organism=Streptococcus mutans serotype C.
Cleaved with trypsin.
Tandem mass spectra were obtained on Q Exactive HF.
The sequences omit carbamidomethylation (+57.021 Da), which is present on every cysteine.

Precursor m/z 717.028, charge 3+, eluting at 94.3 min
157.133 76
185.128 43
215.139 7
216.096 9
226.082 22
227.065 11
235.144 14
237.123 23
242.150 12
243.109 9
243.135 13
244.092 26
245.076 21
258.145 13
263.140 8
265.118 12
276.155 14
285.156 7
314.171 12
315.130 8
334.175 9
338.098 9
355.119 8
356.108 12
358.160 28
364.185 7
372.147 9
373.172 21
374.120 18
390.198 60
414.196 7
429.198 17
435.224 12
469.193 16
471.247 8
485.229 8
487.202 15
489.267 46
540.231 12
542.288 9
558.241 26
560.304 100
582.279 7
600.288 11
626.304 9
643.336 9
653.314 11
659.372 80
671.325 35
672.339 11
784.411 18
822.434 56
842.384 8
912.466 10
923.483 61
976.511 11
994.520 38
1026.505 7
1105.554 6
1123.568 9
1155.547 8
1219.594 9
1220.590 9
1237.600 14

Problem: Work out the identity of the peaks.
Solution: y2 (276.155), y3 (390.198), y4 (489.267), y5 (560.304), y6 (659.372), y7 (822.434), y8 (923.483), y9 (994.520), y10 (1123.568), y11 (1237.600), b2 (185.128), b3 (314.171), b4 (429.198), b5 (558.241), b6 (671.325), b7 (784.411), b8 (912.466), b9 (1026.505), b10 (1155.547), y2-H2O (258.145), y3-NH3 (373.172), y5-H2O (542.288), y9-H2O (976.511), y10-H2O (1105.554), y11-H2O (1219.594), y11-NH3 (1220.590), b5-H2O (540.231), b6-H2O (653.314), a2 (157.133), internal LE-CO (215.139), internal NE-CO (216.096), internal NE-H2O (226.082), internal ED-H2O (227.065), internal YV-CO (235.144), internal TY-CO (237.123), internal LQ (242.150), internal QN (243.109), internal LE (243.135), internal NE (244.092), internal ED (245.076), internal YV (263.140), internal TY (265.118), internal AVN (285.156), internal NEA (315.130), internal YVA (334.175), internal EDE-H2O (356.108), internal LED (358.160), internal TYV (364.185), internal EDE (374.120), internal AVNE (414.196), internal ATYV (435.224), internal DELL (471.247), internal LEDE (487.202)

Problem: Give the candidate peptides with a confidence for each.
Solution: ALEDELLQNEATYVAVNEK
Confidence: 99%

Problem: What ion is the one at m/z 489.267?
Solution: At m/z 489.267: y4, corresponding to the last 4 residues (VNEK), charge 1+.

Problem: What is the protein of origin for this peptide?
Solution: DUF2079 domain-containing protein (IGS65_007160, A0AAX1K143), residues 472 to 490.